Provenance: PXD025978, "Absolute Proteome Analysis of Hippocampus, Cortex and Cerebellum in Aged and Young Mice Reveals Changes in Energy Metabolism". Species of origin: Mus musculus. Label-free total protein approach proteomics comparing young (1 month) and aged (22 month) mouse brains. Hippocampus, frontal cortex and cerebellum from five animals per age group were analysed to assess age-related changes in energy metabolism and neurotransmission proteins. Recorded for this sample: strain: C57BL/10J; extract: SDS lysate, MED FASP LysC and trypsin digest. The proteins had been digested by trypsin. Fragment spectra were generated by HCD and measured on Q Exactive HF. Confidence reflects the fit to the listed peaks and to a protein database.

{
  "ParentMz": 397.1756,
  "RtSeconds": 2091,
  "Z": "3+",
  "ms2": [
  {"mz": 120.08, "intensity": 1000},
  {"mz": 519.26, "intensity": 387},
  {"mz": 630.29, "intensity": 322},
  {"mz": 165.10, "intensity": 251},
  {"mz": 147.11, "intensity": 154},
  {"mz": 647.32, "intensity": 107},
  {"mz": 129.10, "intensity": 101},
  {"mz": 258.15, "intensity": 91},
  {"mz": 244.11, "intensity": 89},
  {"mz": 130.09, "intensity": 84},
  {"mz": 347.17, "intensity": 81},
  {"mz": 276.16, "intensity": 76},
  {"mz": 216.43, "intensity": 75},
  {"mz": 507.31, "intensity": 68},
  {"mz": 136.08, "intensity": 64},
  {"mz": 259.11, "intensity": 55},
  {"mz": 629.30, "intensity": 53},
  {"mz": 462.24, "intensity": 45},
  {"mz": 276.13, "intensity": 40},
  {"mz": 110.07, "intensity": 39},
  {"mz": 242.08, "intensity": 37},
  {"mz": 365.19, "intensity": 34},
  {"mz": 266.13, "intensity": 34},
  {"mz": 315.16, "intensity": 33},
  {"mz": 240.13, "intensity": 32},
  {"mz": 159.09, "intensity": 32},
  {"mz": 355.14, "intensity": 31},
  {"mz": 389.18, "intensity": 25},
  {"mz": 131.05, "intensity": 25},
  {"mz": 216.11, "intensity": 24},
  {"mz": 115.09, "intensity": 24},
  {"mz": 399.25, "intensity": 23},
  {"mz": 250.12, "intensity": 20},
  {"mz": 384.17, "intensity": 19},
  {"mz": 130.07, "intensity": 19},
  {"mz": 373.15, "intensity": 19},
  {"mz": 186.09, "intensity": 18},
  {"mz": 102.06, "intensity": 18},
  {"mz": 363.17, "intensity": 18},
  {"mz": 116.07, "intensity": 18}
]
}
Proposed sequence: AGHVPYCDPCK
ID confidence: near certain, 99%
Mass error: -0.5 ppm
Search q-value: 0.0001
Measured neutral mass: 1188.505 Da
Order taken from the database: A1-H3, Y6-D8
Fragment ions:
110.07,imm(H)
129.10,y1-H2O+
130.09,y1-NH3+
136.08,imm(Y)
147.11,y1+
250.12,y2+
266.13,b3+
347.17,y3+
365.19,b4+
462.24,b5+